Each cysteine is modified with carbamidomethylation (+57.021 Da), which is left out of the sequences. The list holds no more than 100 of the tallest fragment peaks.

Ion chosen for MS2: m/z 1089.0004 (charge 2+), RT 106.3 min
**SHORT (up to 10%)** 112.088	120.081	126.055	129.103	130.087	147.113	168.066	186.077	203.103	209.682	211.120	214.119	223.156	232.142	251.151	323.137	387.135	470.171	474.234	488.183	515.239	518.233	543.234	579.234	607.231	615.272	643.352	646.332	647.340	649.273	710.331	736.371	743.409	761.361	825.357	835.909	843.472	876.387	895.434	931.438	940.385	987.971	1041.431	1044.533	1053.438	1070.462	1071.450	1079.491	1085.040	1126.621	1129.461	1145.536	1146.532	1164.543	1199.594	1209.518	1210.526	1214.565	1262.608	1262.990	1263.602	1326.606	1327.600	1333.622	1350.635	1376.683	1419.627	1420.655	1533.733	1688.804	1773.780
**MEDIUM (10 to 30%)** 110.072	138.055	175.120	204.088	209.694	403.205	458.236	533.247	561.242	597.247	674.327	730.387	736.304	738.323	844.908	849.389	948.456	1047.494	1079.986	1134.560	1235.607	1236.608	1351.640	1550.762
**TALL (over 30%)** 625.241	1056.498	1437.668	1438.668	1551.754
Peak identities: 110.07 is H immonium | 112.09 is R-NH3 immonium | 175.12 is y1 | 403.21 is y3 | 518.23 is y4 | 615.27 is b11^2 | 649.27 is y5 | 710.33 is y13-H2O^2 | 736.30 is y6 | 849.39 is y7 | 931.44 is y8-NH3 | 948.46 is y8 | 1134.56 is y10 | 1235.61 is y11 | 1350.64 is y12 | 1437.67 is y13 | 1533.73 is y14-NH3 | 1550.76 is y14
Proposed sequence: QMQ(+0.98)THISDTSVVLSMDNNR (prob. 80%); or Q(+0.98)MQTHISDTSVVLSMDNNR (prob. 10%); or QMQTHISDTSVVLSMDNNR selected as M+1 (prob. 5%)
Measured neutral mass: 2175.986 Da

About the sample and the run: Organism: Homo sapiens. Experimental condition: material: stimulated saliva; extract: LysC and trypsin digest; method: nano-LC C18 reversed phase, Q Exactive HF, top12 DDA HCD. Tandem mass spectra were obtained by HCD.